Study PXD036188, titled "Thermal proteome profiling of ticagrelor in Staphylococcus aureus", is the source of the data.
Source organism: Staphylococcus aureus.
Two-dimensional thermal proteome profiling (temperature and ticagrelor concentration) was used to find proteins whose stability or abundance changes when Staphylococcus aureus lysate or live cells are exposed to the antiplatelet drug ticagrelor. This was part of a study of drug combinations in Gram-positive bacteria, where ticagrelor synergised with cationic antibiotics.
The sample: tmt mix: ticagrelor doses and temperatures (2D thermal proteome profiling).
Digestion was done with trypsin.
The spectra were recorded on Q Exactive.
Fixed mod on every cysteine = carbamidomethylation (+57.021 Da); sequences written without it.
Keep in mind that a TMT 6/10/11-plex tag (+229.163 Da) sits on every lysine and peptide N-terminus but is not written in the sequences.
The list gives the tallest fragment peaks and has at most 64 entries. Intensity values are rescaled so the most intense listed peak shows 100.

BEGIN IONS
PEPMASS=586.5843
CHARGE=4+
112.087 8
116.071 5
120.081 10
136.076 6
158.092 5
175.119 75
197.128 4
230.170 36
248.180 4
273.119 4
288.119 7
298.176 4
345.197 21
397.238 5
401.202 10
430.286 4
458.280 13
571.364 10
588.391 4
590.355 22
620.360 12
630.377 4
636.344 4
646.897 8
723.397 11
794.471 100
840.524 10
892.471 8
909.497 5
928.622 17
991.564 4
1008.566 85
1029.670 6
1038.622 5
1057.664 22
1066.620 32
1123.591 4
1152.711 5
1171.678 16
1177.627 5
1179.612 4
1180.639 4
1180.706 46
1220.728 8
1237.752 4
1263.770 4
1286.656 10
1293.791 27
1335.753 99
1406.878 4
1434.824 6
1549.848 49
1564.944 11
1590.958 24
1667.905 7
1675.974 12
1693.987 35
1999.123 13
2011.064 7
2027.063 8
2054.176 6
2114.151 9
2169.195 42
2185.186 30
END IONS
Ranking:
1. DLLKEYDVDFKDR (confidence 0.99)
Modifications: only the fixed ones
Error: -0.4 ppm
Intensity explained: 63%
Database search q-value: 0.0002
Species: Staphylococcus aureus
Measured neutral mass: 2342.308 Da
Order taken from the database: F10-K11
Matched peaks: {"175.119": "y1", "794.471": "y4", "909.497": "y5", "1008.566": "y6", "1123.591": "y7", "1286.656": "y8", "1999.123": "y12", "345.197": "b1", "458.280": "b2", "571.364": "b3", "928.622": "b4", "1057.664": "b5", "1220.728": "b6", "1335.753": "b7", "1434.824": "b8", "1549.848": "b9", "2054.176": "b11", "2169.195": "b12", "158.092": "y1-NH3", "273.119": "y2-NH3", "630.377": "y3-NH3", "892.471": "y5-NH3", "430.286": "a2", "1029.670": "a5", "620.360": "int. DFK", "112.087": "immonium R-NH3", "120.081": "immonium F", "136.076": "immonium Y", "230.170": "intact tag"}